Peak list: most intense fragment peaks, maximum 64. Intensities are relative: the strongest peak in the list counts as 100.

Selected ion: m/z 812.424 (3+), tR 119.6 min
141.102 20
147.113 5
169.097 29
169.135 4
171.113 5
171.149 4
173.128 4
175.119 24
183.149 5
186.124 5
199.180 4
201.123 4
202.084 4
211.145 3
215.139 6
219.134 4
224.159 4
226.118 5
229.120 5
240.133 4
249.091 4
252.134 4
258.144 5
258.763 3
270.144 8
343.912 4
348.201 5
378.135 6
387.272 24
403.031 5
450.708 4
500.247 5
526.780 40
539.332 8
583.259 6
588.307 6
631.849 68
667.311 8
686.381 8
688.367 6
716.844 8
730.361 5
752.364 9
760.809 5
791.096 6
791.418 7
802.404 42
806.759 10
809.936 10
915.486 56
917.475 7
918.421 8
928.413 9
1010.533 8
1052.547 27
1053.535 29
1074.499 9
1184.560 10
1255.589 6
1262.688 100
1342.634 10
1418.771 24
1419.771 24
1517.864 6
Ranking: {"PATM[Oxidation]ETGLTVGVPLHINEGDVLR": "99%"}
Mods: oxidation on M4; Molecular formula: C105H175N29O35S; Monoisotopic mass: 2434.2526 Da; Explained intensity: 74%; Backbone bonds with an ion: 13 of 22; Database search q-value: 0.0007; Source protein: Elongation factor P (efp, Q6MKB4); Neutral mass: 2434.250 Da; Order not fixed by the main ion series: P1-A2, M4-L8, P13-L14, E18-D20, V21-L22
Peak assignments:
141.102 20 a2
147.113 5 unknown
169.097 29 b2
169.135 4 unknown
171.113 5 internal GL
171.149 4 unknown
173.128 4 internal TV-CO
175.119 24 y1
183.149 5 internal PL-CO
186.124 5 unknown
199.180 4 unknown
201.123 4 internal TV
202.084 4 unknown
211.145 3 internal PL
215.139 6 internal LT
219.134 4 unknown
224.159 4 unknown
226.118 5 unknown
229.120 5 unknown
240.133 4 internal TVG-H2O
249.091 4 internal TM[Oxidation]
252.134 4 b3-H2O
258.144 5 internal TVG
258.763 3 unknown
270.144 8 b3
343.912 4 unknown
348.201 5 internal PLH
378.135 6 internal TM[Oxidation]E
387.272 24 y3
403.031 5 unknown
450.708 4 unknown
500.247 5 unknown
526.780 40 y9^2+
539.332 8 unknown
583.259 6 unknown
588.307 6 unknown
631.849 68 y11^2+
667.311 8 unknown
686.381 8 unknown
688.367 6 y6
716.844 8 unknown
730.361 5 unknown
752.364 9 unknown
760.809 5 unknown
791.096 6 precursor-CH4SO^3+
791.418 7 unknown
802.404 42 y7
806.759 10 precursor-NH3^3+
809.936 10 y15^2+
915.486 56 y8
917.475 7 unknown
918.421 8 b9
928.413 9 unknown
1010.533 8 unknown
1052.547 27 y9
1053.535 29 unknown
1074.499 9 b11
1184.560 10 unknown
1255.589 6 unknown
1262.688 100 y11
1342.634 10 unknown
1418.771 24 y13
1419.771 24 y13 M+1
1517.864 6 y14

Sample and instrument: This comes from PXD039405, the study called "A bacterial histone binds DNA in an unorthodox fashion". Recorded for this sample: organism: Bdellovibrio bacteriovorus; material: cells; extract: whole cell extract; method: Q Exactive, HCD, 120 min gradient. The peptides result from digestion with trypsin. Precursor fragmentation: HCD.